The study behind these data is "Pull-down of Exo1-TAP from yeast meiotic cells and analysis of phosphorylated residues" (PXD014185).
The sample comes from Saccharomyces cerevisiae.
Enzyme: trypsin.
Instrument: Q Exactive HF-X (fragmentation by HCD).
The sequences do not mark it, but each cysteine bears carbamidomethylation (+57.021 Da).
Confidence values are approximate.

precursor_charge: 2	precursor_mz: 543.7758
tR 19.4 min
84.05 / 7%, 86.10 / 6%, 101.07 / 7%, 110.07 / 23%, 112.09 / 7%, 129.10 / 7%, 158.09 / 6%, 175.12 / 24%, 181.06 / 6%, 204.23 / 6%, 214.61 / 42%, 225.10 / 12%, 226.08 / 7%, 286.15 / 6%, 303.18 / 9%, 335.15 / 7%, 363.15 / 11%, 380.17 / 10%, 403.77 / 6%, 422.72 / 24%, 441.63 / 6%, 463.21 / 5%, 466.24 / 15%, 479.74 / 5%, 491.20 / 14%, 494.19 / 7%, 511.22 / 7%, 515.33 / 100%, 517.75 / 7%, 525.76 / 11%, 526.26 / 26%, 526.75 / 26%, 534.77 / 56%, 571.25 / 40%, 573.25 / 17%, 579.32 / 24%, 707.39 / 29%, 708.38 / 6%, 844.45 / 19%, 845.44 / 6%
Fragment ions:
84.05  imm Q-NH3
86.10  imm L/I
101.07  a1
110.07  imm H
112.09  imm R-NH3
158.09  y1-NH3
175.12  y1
225.10  b2-H2O
226.08  b2-NH3
286.15  y2-NH3
303.18  y2
363.15  b3-NH3
380.17  b3
422.72  y6^2
466.24  y3
479.74  y7^2
491.20  b4-NH3
534.77  precursor-H2O^2
579.32  y4
707.39  y5
844.45  y6
Matches:
1) QNHQLYQR	0.99
PTMs: none
Calculated mass: 1085.5366 Da
Mass error: +0.4 ppm
Matched intensity: 49%
Cleavages seen: 7 of 7
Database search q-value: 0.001
Protein's organism: Saccharomyces cerevisiae
Order not fixed by the main ion series: none